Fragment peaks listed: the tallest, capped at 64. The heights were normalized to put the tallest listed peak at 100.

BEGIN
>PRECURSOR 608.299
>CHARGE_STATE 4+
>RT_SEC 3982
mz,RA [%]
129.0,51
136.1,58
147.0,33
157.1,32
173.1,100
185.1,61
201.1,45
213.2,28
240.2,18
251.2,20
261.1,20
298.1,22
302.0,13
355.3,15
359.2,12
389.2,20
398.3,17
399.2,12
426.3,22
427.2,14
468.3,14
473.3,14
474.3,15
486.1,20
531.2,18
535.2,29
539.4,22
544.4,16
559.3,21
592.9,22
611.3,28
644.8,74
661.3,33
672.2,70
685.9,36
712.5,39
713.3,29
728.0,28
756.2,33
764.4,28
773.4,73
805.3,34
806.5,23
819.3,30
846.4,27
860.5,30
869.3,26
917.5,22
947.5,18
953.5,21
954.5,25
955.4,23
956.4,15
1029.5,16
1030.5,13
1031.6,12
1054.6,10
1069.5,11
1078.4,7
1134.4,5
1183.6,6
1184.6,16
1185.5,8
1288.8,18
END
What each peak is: 147.0: y1 +K; 398.3: y3 +NH; 756.2: y6 +EDN; 869.3: y7 +L; 1069.5: y9 +SL; 535.2: y9(2+); 1184.6: y10 +D; 592.9: y10(2+); 685.9: y12(2+) +SV; 486.1: b4; 672.2: b6 +AD; 819.3: b7 +F; 947.5: b8 +Q; 474.3: b8(2+); 531.2: b9(2+) +L; 129.0: y1-H2O; 1134.4: b20-NH3(2+); 1185.5: y10 isotope
Proposed peptide: KEEVADFQLSVDSLLEDNNHK, 99%
Modified residues: none
Formula: C104H164N28O39
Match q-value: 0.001
Protein: Probable arginine--tRNA ligase, mitochondrial (Rars2, Q3U186)
Position in protein: 36-56
Precursor neutral mass: 2429.167 Da
Stretches of unproven order: K1-V4, A5-D6, S10-V11, S13-L14, E16-N18, N19-H20

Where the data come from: Sample: Mus musculus. Conditions of this sample: strain: Swiss; material: brain synaptic membrane fraction; time: postnatal day 15; extract: co-immunoprecipitation, on-bead tryptic digest. Digestion protease: trypsin. Instrument: Orbitrap Fusion, HCD. Fragment m/z values are accurate only to about 0.5.